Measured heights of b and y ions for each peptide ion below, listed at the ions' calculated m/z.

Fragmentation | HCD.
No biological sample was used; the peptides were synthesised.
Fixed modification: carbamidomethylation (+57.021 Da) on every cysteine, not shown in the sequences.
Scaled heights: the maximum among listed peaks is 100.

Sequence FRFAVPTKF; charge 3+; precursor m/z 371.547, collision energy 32
> 166.086 : 9 <y1>
> 246.644 : 19 <y4(2+)>
> 294.181 : 38 <y2>
> 304.177 : 33 <b2>
> 395.229 : 17 <y3>
> 451.245 : 37 <b3>
> 474.277 : 6 <b8(2+)>
> 492.282 : 31 <y4>
> 522.282 : 100 <b4>
> 621.351 : 6 <b5>

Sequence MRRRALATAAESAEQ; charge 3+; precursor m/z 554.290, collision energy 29
> 147.076 : 95 <y1>
> 276.119 : 8 <y2>
> 347.156 : 2 <y3>
> 657.857 : 54 <b12(2+)>
> 671.388 : 13 <b5>
> 693.375 : 70 <b13(2+)>
> 757.896 : 100 <b14(2+)>

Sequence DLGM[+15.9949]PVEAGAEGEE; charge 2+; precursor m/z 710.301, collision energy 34
> 148.060 : 100 <y1>
> 229.118 : 25 <b2>
> 277.103 : 3 <y2>
> 286.140 : 48 <b3>
> 334.124 : 8 <y3>
> 433.175 : 29 <b4>
> 463.167 : 3 <y4>
> 530.228 : 5 <b5>
> 629.296 : 13 <b6>
> 662.263 : 5 <y7>
> 829.376 : 5 <b8>
> 886.398 : 6 <b9>
> 987.427 : 6 <y10>

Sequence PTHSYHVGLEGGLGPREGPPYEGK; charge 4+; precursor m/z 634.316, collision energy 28
> 147.113 : 9 <y1>
> 199.108 : 18 <b2>
> 204.134 : 33 <y2>
> 333.177 : 6 <y3>
> 362.164 : 47 <b6(2+)>
> 411.698 : 33 <b7(2+)>
> 440.209 : 25 <b8(2+)>
> 496.751 : 12 <b9(2+)>
> 561.272 : 17 <b10(2+)>
> 593.796 : 6 <y11(2+)>
> 604.648 : 6 <y18(3+)>
> 615.639 : 13 <b18(3+)>
> 618.294 : 6 <b12(2+)>
> 647.990 : 8 <b19(3+)>
> 650.334 : 13 <y19(3+)>
> 650.338 : 13 <y12(2+)>
> 674.836 : 4 <b13(2+)>
> 678.849 : 6 <y13(2+)>
> 707.360 : 36 <y14(2+)>
> 723.321 : 28 <b6>
> 733.699 : 20 <y21(3+)>
> 734.696 : 5 <b21(3+)>
> 771.881 : 42 <y15(2+)>
> 777.710 : 6 <b22(3+)>
> 779.385 : 67 <y22(3+)>
> 813.068 : 28 <y23(3+)>
> 822.389 : 6 <b7>
> 828.423 : 22 <y16(2+)>
> 856.934 : 100 <y17(2+)>
> 906.468 : 15 <y18(2+)>
> 922.956 : 9 <b18(2+)>
> 1101.540 : 5 <b21(2+)>